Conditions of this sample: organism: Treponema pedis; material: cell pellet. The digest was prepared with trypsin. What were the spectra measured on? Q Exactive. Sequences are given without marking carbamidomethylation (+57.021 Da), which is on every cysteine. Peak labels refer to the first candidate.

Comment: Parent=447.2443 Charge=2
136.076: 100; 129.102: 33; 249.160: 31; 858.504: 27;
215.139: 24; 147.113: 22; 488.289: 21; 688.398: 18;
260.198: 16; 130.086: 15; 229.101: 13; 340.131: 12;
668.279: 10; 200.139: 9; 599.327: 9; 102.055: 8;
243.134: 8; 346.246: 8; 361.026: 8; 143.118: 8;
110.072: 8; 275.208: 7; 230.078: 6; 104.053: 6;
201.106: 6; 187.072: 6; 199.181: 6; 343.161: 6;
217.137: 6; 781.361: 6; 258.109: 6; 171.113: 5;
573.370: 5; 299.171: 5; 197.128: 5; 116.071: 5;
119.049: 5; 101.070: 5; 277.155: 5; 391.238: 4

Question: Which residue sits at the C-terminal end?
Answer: Lysine, written K.

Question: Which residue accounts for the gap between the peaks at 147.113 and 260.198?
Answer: Spacing 113.085 -> leucine or isoleucine (L/I), residue mass 113.084.

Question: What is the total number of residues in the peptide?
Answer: The peptide is 7 residues long.

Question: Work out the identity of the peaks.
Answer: 147.113 = y1 +K; 260.198 = y2 +I; 391.238 = y3 +M; 488.289 = y4 +P; 277.155 = b2 +YL; 129.102 = y1-H2O; 130.086 = y1-NH3; 599.327 = y5-H2O; 249.160 = a2; 201.106 = int PM-CO; 229.101 = int PM; 102.055 = imm. E; 104.053 = imm. M; 136.076 = imm. Y

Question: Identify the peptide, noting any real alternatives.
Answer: YLEPMIK - confident, 98%
Probable co-eluting peptide: LEGALGIDNIAKK, 3+, precursor 447.93. Ions: 243.134 = b2; 275.208 = y2; 346.246 = y3; 573.370 = y5; 688.398 = y6; 858.504 = y8